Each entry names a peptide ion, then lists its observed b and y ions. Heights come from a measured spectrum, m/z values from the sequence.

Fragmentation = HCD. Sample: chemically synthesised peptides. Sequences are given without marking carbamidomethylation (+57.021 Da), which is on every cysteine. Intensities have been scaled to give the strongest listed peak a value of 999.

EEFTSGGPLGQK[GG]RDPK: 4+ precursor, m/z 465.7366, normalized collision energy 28
147.113 60 y1
244.166 999 y2
259.092 60 b2
384.888 60 y9+++
403.895 10 y10+++
406.161 20 b3
451.913 20 y12+++
471.759 130 y7++
485.595 10 y13+++
507.209 10 b4
528.301 100 y8++
576.828 200 y9++
605.339 80 y10++
633.849 210 y11++
677.365 200 y12++
708.284 30 b7
727.889 50 y13++
942.512 20 y7

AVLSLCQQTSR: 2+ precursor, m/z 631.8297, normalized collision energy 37
171.113 699 b2
175.119 160 y1
262.151 110 y2
284.197 100 b3
363.199 150 y3
371.229 60 b4
390.177 70 y6++
446.719 20 y7++
491.257 170 y4
619.316 310 y5
644.344 10 b6
772.402 20 b7
779.346 839 y6
892.431 430 y7
979.463 999 y8
1092.547 430 y9

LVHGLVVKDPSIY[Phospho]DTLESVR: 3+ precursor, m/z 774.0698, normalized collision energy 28
175.119 128 y1
213.160 51 b2
350.219 538 b3
361.219 128 y3
407.240 179 b4
481.295 26 b9++
490.262 103 y4
520.324 154 b5
573.338 51 b11++
588.271 51 y9++
603.346 51 y5
619.393 154 b6
629.880 128 b12++
680.313 999 y11++
718.461 154 b7
737.827 154 y12++
801.874 179 y13++
819.421 128 y7
851.408 205 y14++
900.943 231 y15++
957.485 231 y16++
961.583 231 b9
985.995 948 y17++
1054.525 179 y18++
1062.450 384 y8
1175.534 154 y9
1262.566 103 y10
1359.619 333 y11
1474.646 103 y12

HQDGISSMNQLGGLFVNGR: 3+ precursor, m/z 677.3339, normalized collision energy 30
175.119 80 y1
266.125 60 b2
346.183 110 y3
445.252 110 y4
485.706 20 b9++
549.735 170 b10++
551.257 180 b5
592.320 270 y5
606.277 70 b11++
638.289 100 b6
705.404 30 y6
725.321 150 b7
762.426 220 y7
819.447 999 y8
856.362 140 b8
932.531 280 y9
970.405 100 b9
1098.463 160 b10
1174.633 20 y11

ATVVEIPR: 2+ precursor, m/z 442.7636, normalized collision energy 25
173.092 220 b2
175.119 10 y1
272.160 130 b3
356.721 140 y6++
371.229 50 b4
385.256 160 y3
407.245 30 y7++
500.271 20 b5
514.298 759 y4
613.367 999 y5
712.435 509 y6
813.483 20 y7

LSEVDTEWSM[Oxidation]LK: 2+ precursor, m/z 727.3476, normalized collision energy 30
147.113 70 y1
201.123 380 b2
260.197 80 y2
330.166 350 b3
407.232 100 y3
429.234 80 b4
494.264 320 y4
544.261 60 b5
562.768 20 y9++
627.290 30 y10++
670.806 30 y11++
680.344 450 y5
774.352 10 b7
809.386 250 y6
910.434 400 y7
960.431 10 b8
1025.461 999 y8
1124.529 470 y9
1253.572 230 y10
1340.604 200 y11

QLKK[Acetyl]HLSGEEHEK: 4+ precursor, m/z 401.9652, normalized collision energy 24
147.113 40 y1
207.111 70 y3++
271.632 120 y4++
276.155 50 y2
339.208 20 b5++
355.837 50 y9+++
364.664 40 y6++
398.216 999 b10+++
408.180 270 y7++
412.539 50 y10+++
413.214 100 y3
455.237 100 y11+++
464.722 120 y8++
486.916 170 b12+++
492.932 80 y12+++
533.252 10 y9++
542.257 60 y4
671.299 20 y5
728.321 80 y6
815.353 90 y7

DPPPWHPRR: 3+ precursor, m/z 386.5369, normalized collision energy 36
175.119 669 y1
213.087 110 b2
283.169 170 y4++
310.140 20 b3
376.209 170 y5++
424.736 999 y6++
428.273 250 y3
473.262 470 y7++
565.332 120 y4
751.411 80 y5
848.464 100 y6

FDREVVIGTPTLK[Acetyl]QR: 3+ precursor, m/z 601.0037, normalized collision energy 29
175.119 40 y1
293.687 20 y4++
303.178 70 y2
324.161 20 b5++
373.695 40 b6++
392.737 869 y6++
419.204 10 b3
430.237 20 b7++
443.261 60 y7++
458.748 10 b8++
473.283 200 y3
509.272 30 b9++
548.246 20 b4
586.367 230 y4
647.315 190 b5
687.415 330 y5
746.383 579 b6
784.468 999 y6
859.467 290 b7
885.515 50 y7
916.489 280 b8
942.537 180 y8
1017.536 260 b9
1055.621 30 y9

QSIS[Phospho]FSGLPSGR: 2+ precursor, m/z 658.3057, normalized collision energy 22
175.119 50 y1
216.098 60 b2
232.140 30 y2
329.182 70 b3
416.225 999 y4
529.309 70 y5
550.760 50 y10++
586.331 240 y6
673.363 330 y7
820.431 80 y8
900.386 80 b8
987.430 150 y9
1100.514 80 y10

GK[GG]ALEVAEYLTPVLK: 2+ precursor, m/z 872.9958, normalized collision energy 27
147.113 60 y1
260.197 140 y2
300.167 350 b2
359.265 20 y3
371.204 440 b3
456.318 849 y4
484.288 420 b4
557.366 340 y5
613.330 380 b5
670.450 160 y6
693.867 10 b12++
712.399 500 b6
743.401 10 b13++
783.436 190 b7
799.943 10 b14++
833.513 270 y7
844.485 80 y14++
912.479 150 b8
962.556 350 y8
1033.593 999 y9
1075.542 110 b9
1132.661 729 y10
1188.626 170 b10
1261.704 779 y11
1289.674 260 b11
1374.788 549 y12
1445.825 689 y13
1485.795 40 b13
1598.879 20 b14

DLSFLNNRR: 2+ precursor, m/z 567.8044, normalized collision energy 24
175.119 50 y1
229.118 30 b2
316.150 20 b3
410.233 20 y6++
453.749 50 y7++
510.291 999 y8++
960.490 40 b8